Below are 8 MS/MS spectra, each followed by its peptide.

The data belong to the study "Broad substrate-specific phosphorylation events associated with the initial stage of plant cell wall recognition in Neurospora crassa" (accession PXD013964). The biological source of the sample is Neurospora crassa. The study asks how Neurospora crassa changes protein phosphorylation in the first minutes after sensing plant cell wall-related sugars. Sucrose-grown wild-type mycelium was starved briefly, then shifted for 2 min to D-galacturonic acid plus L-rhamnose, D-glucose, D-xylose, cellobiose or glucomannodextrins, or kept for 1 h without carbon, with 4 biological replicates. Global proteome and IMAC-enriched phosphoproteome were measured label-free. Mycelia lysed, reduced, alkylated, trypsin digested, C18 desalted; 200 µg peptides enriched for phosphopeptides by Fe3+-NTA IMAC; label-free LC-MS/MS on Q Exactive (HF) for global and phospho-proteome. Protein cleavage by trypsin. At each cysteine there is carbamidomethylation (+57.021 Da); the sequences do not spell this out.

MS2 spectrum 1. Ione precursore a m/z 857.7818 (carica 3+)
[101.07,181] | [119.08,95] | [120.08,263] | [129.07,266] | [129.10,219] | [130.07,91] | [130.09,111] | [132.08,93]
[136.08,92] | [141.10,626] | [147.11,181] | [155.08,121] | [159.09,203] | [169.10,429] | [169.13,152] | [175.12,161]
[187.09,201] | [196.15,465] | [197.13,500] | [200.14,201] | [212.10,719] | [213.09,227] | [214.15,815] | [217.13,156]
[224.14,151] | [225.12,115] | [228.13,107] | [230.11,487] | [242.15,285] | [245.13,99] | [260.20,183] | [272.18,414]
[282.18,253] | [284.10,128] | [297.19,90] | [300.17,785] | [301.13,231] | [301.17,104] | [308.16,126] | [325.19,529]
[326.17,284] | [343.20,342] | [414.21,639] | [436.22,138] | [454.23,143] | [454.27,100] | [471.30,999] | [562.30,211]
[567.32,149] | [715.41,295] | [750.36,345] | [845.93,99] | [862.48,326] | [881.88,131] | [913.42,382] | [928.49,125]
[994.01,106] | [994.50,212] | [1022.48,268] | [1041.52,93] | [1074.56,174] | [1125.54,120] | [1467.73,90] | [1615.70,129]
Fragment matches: 471.30 is y4, 214.15 is a2, 325.19 is b3-H2O, 343.20 is b3, 862.48 is y7, 715.41 is y6, 242.15 is b2, 326.17 is b3-NH3, 120.08 is imm. F, 129.10 is y1-H2O, 994.50 is y18^2 M+1, 260.20 is y2, 101.07 is a1, 147.11 is y1, 1074.56 is y9, 224.14 is b2-H2O, 567.32 is b5-H2O, 454.23 is b4-H2O, 928.49 is y17^2, 225.12 is b2-NH3, 130.09 is y1-NH3, 994.01 is y18^2, 301.17 is y5-NH3^2
Best candidate: QITQ(deam)LMGGVDRSPLPDFPFPNIK 85%
Modifications: deamidation on Q4
Calculated mass: 2570.3203 Da
Measured neutral mass: 2570.324 Da

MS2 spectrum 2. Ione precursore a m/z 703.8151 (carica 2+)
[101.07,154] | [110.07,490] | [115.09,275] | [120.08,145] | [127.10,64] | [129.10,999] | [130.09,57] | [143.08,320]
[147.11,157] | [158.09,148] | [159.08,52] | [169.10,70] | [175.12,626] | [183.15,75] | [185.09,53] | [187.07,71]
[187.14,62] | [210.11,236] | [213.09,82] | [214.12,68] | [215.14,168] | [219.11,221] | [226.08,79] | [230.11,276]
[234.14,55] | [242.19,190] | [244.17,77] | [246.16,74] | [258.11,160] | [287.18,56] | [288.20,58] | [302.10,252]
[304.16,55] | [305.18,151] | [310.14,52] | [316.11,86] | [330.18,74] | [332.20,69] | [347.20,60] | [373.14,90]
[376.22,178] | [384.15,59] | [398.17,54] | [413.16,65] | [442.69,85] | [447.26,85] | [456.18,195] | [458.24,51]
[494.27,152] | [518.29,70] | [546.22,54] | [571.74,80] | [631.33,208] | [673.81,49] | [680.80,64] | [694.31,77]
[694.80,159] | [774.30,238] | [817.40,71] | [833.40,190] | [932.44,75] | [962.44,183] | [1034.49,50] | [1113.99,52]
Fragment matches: 129.10 is y1-H2O, 143.08 is b2, 230.11 is a3, 115.09 is a2, 302.10 is int(ADD), 833.40 is y9, 962.44 is y10, 376.22 is y4, 258.11 is b3, 147.11 is y1, 305.18 is y3, 373.14 is b4, 316.11 is int(DAE), 447.26 is y5, 694.31 is precursor-H2O^2, 518.29 is y6, 214.12 is int(AAA), 130.09 is y1-NH3, 234.14 is y2
Best candidate: AADDAEDEAAAAASK at M+1 99%
Modifications: none
Calculated mass: 1404.6005 Da
Measured neutral mass: 1405.616 Da (M+1 peak)

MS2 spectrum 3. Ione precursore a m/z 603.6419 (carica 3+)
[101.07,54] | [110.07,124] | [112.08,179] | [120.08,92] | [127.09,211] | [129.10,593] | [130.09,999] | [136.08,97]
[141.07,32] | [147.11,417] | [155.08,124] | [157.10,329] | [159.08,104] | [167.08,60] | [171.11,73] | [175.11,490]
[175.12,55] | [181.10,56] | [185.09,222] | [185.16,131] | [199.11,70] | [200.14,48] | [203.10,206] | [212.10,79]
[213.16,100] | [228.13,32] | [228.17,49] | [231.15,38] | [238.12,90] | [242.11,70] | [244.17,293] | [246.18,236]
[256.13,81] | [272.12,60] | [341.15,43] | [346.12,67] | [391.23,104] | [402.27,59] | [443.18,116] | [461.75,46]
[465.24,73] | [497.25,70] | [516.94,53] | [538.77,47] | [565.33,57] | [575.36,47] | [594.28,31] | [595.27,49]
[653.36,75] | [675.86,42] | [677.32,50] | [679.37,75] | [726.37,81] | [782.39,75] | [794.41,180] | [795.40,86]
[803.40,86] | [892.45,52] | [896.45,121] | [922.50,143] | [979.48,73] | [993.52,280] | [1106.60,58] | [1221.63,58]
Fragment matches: 130.09 is y1-NH3, 129.10 is y1-H2O, 175.11 is a2, 147.11 is y1, 157.10 is int(GV), 993.52 is y9, 246.18 is y2, 185.09 is b2-H2O, 127.09 is int(GP-CO), 203.10 is b2, 794.41 is y7, 922.50 is y8, 155.08 is int(GP), 443.18 is int(PTED), 159.08 is int(TG), 136.08 is imm. Y, 238.12 is int(TGP-H2O), 803.40 is y15^2, 726.37 is y13^2, 256.13 is int(TGP), 679.37 is y6, 171.11 is int(PT-CO), 242.11 is b3-H2O, 199.11 is int(PT), 346.12 is int(TED), 402.27 is y4, 1221.63 is y11, 565.33 is y5, 181.10 is int(PT-H2O), 516.94 is y14^3, 228.17 is y2-H2O, 200.14 is int(AK), 461.75 is y8^2, 675.86 is y12^2, 141.07 is int(TG-H2O)
Best candidate: TTGPTEDLAKDNYGVVK at M+1 99%
Modifications: none
Calculated mass: 1806.9000 Da
Measured neutral mass: 1807.904 Da (M+1 peak)

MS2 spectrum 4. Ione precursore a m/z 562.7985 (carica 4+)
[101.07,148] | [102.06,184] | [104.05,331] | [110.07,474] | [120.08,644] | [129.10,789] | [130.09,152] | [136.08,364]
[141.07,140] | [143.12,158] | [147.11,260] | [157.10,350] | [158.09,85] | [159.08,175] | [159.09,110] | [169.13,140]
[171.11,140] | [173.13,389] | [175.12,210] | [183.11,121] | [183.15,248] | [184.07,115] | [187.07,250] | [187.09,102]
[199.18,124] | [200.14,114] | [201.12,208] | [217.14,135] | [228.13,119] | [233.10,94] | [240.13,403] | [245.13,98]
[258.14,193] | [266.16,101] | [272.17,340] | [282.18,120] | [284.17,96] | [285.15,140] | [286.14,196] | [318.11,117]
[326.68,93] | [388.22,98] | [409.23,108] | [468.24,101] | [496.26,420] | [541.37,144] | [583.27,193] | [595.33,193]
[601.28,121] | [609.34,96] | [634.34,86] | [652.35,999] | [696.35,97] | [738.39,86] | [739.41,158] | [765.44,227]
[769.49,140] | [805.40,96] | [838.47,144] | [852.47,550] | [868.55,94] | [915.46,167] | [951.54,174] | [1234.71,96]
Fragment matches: 652.35 is y6, 129.10 is a2, 852.47 is y8, 110.07 is imm. H, 496.26 is y4, 173.13 is int(SL-CO), 157.10 is b2, 272.17 is y2, 104.05 is imm. M, 187.07 is int(GE), 765.44 is y7, 175.12 is y1, 201.12 is int(SL), 286.14 is b3, 583.27 is b11-H2O^2, 258.14 is a3, 595.33 is y5, 102.06 is imm. E, 159.08 is int(GE-CO), 951.54 is y9, 143.12 is int(GL-CO), 171.11 is int(GL), 183.11 is int(SL-H2O), 228.13 is int(IN), 318.11 is int(GEM), 200.14 is int(IN-CO), 409.23 is y3, 1234.71 is y12, 233.10 is int(MT), 326.68 is y6^2, 634.34 is y6-H2O, 158.09 is y1-NH3
Best candidate: VGEMMTINHGLLVSLGVSHPR at M+1 90%; VGEMMTIN(deam)HGLLVSLGVSHPR 5%
Either deamidation, or the instrument picked a heavier isotope.
Modifications: none
Calculated mass: 2246.1664 Da
Measured neutral mass: 2247.165 Da (M+1 peak)

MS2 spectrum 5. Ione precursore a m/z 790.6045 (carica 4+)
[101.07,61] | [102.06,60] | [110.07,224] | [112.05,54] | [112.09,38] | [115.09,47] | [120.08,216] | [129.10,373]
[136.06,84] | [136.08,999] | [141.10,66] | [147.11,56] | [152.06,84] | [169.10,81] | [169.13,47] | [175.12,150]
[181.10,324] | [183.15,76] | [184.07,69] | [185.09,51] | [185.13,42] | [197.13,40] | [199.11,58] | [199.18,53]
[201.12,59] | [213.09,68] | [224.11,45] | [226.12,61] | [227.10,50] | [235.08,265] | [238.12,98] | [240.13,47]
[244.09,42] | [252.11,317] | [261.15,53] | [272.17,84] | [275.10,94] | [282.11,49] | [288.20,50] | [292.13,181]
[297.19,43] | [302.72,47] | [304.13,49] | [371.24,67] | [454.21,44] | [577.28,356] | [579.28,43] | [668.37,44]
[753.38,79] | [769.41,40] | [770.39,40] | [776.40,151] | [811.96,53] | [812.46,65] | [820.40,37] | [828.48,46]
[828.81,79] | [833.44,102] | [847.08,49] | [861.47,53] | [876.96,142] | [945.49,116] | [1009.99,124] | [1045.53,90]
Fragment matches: 136.08 is imm. Y, 110.07 is imm. H, 292.13 is b2, 175.12 is y1, 876.96 is y18^2, 945.49 is y19^2, 833.44 is y17^2, 275.10 is b2-NH3, 1045.53 is y21^2, 272.17 is y2, 753.38 is y23^3, 101.07 is imm. Q, 102.06 is imm. E, 240.13 is int(PAA), 668.37 is y13^2, 769.41 is y15^2, 112.09 is imm. R-NH3
Best candidate: YQDDPDS(ph)PAAEHSGATTSGGNLAAVHTRPR at M+1 90%
Modifications: phosphorylation on S7
Calculated mass: 3157.3850 Da
Measured neutral mass: 3158.389 Da (M+1 peak)

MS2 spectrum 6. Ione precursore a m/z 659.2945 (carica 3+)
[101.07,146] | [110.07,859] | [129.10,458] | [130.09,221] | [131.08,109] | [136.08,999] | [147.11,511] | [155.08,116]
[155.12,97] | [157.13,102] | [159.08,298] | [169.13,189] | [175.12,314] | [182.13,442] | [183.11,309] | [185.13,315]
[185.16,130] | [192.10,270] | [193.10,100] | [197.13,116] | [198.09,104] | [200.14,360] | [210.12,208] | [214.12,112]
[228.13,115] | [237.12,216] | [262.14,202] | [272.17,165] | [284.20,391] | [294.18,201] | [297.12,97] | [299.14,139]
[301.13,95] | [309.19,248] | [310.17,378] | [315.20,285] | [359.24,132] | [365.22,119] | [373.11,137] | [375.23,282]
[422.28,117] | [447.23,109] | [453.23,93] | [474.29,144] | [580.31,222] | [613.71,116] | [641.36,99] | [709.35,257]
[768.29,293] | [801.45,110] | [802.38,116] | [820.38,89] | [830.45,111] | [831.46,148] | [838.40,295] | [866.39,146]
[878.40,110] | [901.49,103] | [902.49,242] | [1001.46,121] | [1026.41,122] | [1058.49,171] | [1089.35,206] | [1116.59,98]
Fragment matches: 136.08 is imm. Y, 110.07 is imm. H, 147.11 is y1, 129.10 is y1-H2O, 310.17 is y2, 200.14 is a2, 768.29 is y13^2, 309.19 is b3-H2O, 130.09 is y1-NH3, 210.12 is b2-H2O, 101.07 is a1, 866.39 is y8, 373.11 is int(PCD), 1026.41 is y9, 422.28 is b4-H2O, 228.13 is b2, 447.23 is y3
Best candidate: QVVIPCDHCSGSGMHYK at M+1 90%
Modifications: only the fixed ones
Calculated mass: 1973.8546 Da
Measured neutral mass: 1974.862 Da (M+1 peak)

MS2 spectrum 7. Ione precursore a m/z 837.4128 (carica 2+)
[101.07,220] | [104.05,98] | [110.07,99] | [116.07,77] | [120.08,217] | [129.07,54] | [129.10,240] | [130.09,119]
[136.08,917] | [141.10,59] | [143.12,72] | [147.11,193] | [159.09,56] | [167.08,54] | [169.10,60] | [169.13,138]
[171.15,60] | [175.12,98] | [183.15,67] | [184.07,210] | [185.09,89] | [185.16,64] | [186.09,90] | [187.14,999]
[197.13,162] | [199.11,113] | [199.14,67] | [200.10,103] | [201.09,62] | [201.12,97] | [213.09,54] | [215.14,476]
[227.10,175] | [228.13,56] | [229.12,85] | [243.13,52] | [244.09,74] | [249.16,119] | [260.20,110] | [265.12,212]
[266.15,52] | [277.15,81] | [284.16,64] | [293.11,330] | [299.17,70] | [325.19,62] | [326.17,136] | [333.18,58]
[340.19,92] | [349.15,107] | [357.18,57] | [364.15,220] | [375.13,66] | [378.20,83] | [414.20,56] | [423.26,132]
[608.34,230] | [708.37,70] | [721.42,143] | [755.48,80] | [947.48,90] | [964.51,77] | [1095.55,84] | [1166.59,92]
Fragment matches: 187.14 is a2, 136.08 is imm. Y, 215.14 is b2, 293.11 is int(YE), 129.10 is y1-H2O, 608.34 is y5, 101.07 is imm. Q, 364.15 is int(YEA), 265.12 is int(YE-CO), 147.11 is y1, 197.13 is b2-H2O, 721.42 is y6, 423.26 is y3, 249.16 is int(LY-CO), 130.09 is y1-NH3, 260.20 is y2, 349.15 is int(GQY), 104.05 is imm. M, 201.12 is int(DI-CO), 1166.59 is y10, 186.09 is int(GQ), 947.48 is y8-NH3, 229.12 is int(DI), 1095.55 is y9, 378.20 is b3, 277.15 is int(LY), 964.51 is y8, 244.09 is int(QD), 299.17 is int(IGQ), 375.13 is int(MQD), 201.09 is int(EA), 357.18 is int(QDI)
Best candidate: TLYEAMQDIGQYLK at M+1 99%
Modifications: none
Calculated mass: 1671.8178 Da
Measured neutral mass: 1672.811 Da (M+1 peak)

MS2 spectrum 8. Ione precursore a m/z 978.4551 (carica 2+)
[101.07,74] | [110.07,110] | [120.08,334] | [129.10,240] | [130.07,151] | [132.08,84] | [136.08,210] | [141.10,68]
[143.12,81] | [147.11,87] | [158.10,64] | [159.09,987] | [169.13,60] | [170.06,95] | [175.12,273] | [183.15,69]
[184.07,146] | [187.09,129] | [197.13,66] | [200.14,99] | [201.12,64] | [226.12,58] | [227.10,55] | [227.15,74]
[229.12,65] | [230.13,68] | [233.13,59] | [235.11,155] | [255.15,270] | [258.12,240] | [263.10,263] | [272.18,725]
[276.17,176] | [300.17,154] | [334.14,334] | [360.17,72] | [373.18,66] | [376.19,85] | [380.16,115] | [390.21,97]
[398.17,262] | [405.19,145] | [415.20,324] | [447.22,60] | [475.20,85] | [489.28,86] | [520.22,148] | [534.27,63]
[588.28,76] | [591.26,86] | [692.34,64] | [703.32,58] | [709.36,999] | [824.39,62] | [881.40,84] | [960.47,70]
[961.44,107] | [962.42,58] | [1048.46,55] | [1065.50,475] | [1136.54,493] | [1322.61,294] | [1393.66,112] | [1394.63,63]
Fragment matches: 709.36 is y6, 159.09 is imm. W, 272.18 is a2, 1136.54 is y11, 1065.50 is y10, 120.08 is imm. F, 334.14 is int(DFA), 415.20 is b3, 1322.61 is y12, 175.12 is y1, 263.10 is int(DF), 258.12 is int(AW), 136.08 is imm. Y, 276.17 is y2, 235.11 is int(DF-CO), 300.17 is b2, 520.22 is int(DFAW), 405.19 is int(FAW), 1393.66 is y13, 961.44 is y9-NH3, 390.21 is y3, 489.28 is y4, 376.19 is int(IDF), 881.40 is y8, 230.13 is int(AW-CO), 373.18 is y3-NH3, 229.12 is int(ID), 201.12 is int(ID-CO), 158.10 is y1-NH3, 692.34 is y6-NH3, 824.39 is y7, 447.22 is int(IDFA), 1048.46 is y10-NH3
Best candidate: WIDFAWASPGDGYVNTR at M+1 99%
Modifications: none
Calculated mass: 1953.9010 Da
Measured neutral mass: 1954.896 Da (M+1 peak)